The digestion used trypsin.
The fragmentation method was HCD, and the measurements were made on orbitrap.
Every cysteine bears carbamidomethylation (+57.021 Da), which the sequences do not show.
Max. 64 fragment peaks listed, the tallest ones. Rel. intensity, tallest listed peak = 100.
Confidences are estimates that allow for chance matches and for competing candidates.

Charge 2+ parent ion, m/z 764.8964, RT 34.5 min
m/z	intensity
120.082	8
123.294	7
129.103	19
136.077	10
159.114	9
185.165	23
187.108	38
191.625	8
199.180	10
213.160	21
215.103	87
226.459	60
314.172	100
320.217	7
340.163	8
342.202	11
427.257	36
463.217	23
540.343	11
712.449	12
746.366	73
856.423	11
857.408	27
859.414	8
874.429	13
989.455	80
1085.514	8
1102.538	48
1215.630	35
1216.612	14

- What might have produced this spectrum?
  DVVLLDQPSVSDNK
Confidence in the match: 0.99

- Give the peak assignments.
  y1-18 at 129.103; internal VL-28 at 185.165; a2 at 187.108; internal VL at 213.160; b2 at 215.103; b3 at 314.172; internal LLD at 342.202; b4 at 427.257; y4 at 463.217; b5 at 540.343; y7 at 746.366; y8-18 at 856.423; y8-17 at 857.408; y8 at 874.429; y9 at 989.455; y10-17 at 1085.514; y10 at 1102.538; y11 at 1215.630

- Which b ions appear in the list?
  b2, b3, b4 and b5.

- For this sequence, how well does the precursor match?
  The expected m/z is 764.8963, making the error +0.1 ppm.